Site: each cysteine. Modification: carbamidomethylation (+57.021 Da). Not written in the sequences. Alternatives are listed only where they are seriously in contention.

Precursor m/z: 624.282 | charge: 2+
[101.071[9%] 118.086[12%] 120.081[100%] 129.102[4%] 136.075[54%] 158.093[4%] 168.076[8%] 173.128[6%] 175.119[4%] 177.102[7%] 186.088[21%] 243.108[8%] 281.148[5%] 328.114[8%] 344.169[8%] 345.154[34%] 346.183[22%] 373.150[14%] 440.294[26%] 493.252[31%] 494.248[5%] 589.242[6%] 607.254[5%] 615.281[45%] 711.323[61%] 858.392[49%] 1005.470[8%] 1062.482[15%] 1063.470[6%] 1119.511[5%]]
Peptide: QGGFFSMFGGGR
Reliability: 99%
Modifications: none; Share of listed intensity explained: 69%; Measured neutral mass: 1246.549 Da; Order not shown by the fragments: S6-M7
Fragment ions:
175.119,y1+
346.183,y4+
493.252,y5+
711.323,y7+
858.392,y8+
1005.470,y9+
1062.482,y10+
1119.511,y11+
186.088,b2+
243.108,b3+
168.076,b2-H2O+
373.150,b4-NH3+
607.254,b6-NH3+
101.071,a1+
158.093,a2+
615.281,precursor-H2O++
120.081,imm. F

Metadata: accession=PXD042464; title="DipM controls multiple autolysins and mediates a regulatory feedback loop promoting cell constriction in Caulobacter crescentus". Taxonomy: Caulobacter vibrioides. Formaldehyde-crosslinked cells grown in M2G with xylose were lysed (French press, Triton X-100), anti-FLAG magnetic bead pull-down, on-bead trypsin digestion, C18 cleanup, LC-MS/MS on Q Exactive Plus. Conditions of this sample: strain: NA1000 derivative; material: cells; extract: anti-FLAG co-immunoprecipitation after formaldehyde crosslinking. For digestion, trypsin was used. Peptides were fragmented with HCD and the spectra were recorded on Q Exactive Plus.